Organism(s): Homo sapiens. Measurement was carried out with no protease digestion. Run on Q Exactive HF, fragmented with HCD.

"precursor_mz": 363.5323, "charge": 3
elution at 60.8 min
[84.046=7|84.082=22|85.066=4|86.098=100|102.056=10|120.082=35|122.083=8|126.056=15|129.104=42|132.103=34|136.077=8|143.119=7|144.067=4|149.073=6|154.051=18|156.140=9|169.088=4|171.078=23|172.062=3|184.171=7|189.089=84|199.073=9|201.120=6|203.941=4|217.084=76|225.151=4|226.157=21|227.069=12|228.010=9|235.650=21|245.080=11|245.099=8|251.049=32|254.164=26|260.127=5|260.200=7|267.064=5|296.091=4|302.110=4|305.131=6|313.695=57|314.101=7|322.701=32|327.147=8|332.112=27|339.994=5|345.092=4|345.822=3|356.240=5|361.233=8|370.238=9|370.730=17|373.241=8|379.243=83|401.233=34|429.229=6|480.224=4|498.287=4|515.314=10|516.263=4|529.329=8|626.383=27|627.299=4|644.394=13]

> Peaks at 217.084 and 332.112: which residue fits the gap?
The gap comes to 115.028. The residue that fits is aspartate (D), residue mass 115.027.

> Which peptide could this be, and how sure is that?
SEDPRFPKL
Estimated probability: 95%

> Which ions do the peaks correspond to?
132.103 (y1); 260.200 (y2); 379.243 (y6(2+)); 217.084 (b2); 332.112 (b3); 370.730 (y6-NH3(2+)); 199.073 (b2-H2O); 314.101 (b3-H2O); 189.089 (a2); 226.157 (PK internal); 227.069 (ED-H2O internal); 245.080 (ED internal); 254.164 (PR internal); 401.233 (PRF internal); 498.287 (PRFP internal); 516.263 (DPRF internal); 529.329 (RFPK internal); 626.383 (PRFPK internal); 84.046 (E-H2O immonium); 84.082 (K-NH3 immonium); 86.098 (L/I immonium); 102.056 (E immonium); 120.082 (F immonium)

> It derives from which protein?
Sulfhydryl oxidase 2 (QSOX2, Q6ZRP7), residues 520 to 528.

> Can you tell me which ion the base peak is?
m/z 86.098: L/I immonium, the immonium ion of leucine or isoleucine.